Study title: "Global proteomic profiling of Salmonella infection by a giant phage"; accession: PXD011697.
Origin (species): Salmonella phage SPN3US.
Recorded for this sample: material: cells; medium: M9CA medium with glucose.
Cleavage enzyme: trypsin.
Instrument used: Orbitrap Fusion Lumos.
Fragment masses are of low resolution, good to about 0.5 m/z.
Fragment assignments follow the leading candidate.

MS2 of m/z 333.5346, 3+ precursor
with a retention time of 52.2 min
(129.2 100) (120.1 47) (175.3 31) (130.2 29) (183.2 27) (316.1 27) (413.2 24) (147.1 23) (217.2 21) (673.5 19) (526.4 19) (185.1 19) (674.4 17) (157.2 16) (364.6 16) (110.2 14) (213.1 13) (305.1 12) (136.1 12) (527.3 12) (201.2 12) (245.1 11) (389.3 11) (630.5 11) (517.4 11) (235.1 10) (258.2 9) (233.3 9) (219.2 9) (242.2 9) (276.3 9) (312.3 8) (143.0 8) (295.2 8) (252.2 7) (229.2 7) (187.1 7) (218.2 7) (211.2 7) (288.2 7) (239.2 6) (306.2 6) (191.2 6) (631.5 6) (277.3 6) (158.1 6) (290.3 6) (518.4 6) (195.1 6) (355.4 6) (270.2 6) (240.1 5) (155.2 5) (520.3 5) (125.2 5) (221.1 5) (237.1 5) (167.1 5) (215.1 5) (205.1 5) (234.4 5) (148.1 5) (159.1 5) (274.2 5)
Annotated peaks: 147.1 = y1+; 276.3 = y2+; 389.3 = y3+; 517.4 = y4+; 630.5 = y5+; 364.6 = y6++; 157.2 = b2+; 185.1 = b4++; 258.2 = y2-H2O+; 129.2 = a2+ or y1-H2O+; 631.5 = y5+ iso1
ID: GVDPLKLEK
Posterior probability: 0.99
Mods: none
Molecular formula: C45H79N11O14
Monoisotopic mass: 997.5808 Da
Share of listed intensity explained: 29%
Bond coverage: 7 of 8
Neutral mass: 997.582 Da
Residues the ladder does not order: G1-V2